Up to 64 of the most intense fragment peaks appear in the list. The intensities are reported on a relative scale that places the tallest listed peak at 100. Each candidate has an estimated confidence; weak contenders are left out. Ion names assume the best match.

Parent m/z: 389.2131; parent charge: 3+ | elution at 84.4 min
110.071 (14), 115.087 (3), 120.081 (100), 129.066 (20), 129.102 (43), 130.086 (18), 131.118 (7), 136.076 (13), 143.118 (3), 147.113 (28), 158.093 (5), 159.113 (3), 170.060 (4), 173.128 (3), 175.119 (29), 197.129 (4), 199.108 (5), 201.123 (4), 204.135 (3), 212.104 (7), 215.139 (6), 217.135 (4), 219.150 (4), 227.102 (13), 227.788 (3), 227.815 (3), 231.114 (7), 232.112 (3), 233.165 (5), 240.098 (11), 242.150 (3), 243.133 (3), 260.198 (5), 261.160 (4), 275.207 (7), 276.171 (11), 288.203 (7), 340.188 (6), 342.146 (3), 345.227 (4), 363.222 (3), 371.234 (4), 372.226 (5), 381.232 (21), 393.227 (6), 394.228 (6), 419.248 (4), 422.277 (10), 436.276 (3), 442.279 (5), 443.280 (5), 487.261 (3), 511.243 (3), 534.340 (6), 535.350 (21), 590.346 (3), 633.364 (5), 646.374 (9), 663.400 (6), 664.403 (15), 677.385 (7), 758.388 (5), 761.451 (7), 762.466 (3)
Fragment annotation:
- 120.081: imm(F)
- 129.102: y1-H2O
- 130.086: y1-NH3
- 147.113: y1
- 199.108: int PE-CO
- 215.139: int EI-CO
- 227.102: int PE
- 233.165: int IF-CO
- 240.098: b2-H2O
- 243.133: int EI
- 261.160: int IF
- 275.207: y2
- 276.171: int FK
- 340.188: int PEI
- 372.226: y6-H2O^2
- 381.232: y6^2
- 422.277: y3
- 664.403: y5
- 761.451: y6
Sequences that fit: {"EQFPEIFKK": "99%"}
Mods: none | Precursor error: -0.4 ppm | Explained intensity: 54% | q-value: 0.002 | Protein's organism: Mus musculus | Measured neutral mass: 1164.617 Da

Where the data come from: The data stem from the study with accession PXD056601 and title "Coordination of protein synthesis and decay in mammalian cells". Sample source (organism): Mus musculus. The study asks how changes in global protein synthesis rates alter protein degradation and dilution rates in mammalian cells. It combines live-cell imaging and modelling with label-free proteomics of mouse fibroblasts (NIH/3T3) and mouse embryonic stem cells (CGR8) treated with cycloheximide or DMSO vehicle. Digested with trypsin. MS/MS on Orbitrap Exploris 480, fragmentation by HCD.